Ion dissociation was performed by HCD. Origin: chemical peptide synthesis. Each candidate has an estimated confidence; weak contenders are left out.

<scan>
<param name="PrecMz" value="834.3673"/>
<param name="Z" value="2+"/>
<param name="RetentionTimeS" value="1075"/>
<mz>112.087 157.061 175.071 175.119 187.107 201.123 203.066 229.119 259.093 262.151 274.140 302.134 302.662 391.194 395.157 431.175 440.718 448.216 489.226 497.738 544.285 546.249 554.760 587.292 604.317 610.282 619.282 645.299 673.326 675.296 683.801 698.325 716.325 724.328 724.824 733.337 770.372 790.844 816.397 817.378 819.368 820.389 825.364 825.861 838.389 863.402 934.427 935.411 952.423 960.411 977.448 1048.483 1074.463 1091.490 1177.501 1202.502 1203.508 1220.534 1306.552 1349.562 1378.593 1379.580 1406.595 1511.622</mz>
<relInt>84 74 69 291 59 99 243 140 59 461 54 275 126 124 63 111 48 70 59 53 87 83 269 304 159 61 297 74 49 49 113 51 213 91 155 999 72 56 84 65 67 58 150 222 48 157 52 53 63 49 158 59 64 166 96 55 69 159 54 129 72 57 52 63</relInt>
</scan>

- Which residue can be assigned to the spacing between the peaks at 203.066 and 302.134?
  Measured gap 99.068 versus residue mass 99.068: a match to valine (V).

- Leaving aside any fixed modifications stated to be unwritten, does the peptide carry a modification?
  Modifications to report: none.

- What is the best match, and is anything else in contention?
  SDVEENNFEGRESR
Match confidence: secure

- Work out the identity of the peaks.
  imm. R-NH3 112.087, a2 175.071, y1 175.119, internal-VE-CO 201.123, b2 203.066, internal-VE 229.119, internal-EE 259.093, y2 262.151, a3 274.140, b3 302.134, y3 391.194, b4 431.175, y7^2 440.718, y8-NH3^2 489.226, y8^2 497.738, y9-NH3^2 546.249, y9^2 554.760, y5-NH3 587.292, y5 604.317, y10-H2O^2 610.282, y10^2 619.282, y11-NH3^2 675.296, y11^2 683.801, y12-H2O^2 724.328, y12-NH3^2 724.824, y12^2 733.337, y13^2 790.844, precursor-H2O^2 825.364, precursor-NH3^2 825.861, y7-NH3 863.402, y8-NH3 977.448, y9-NH3 1091.490, y10-NH3 1220.534, y11-NH3 1349.562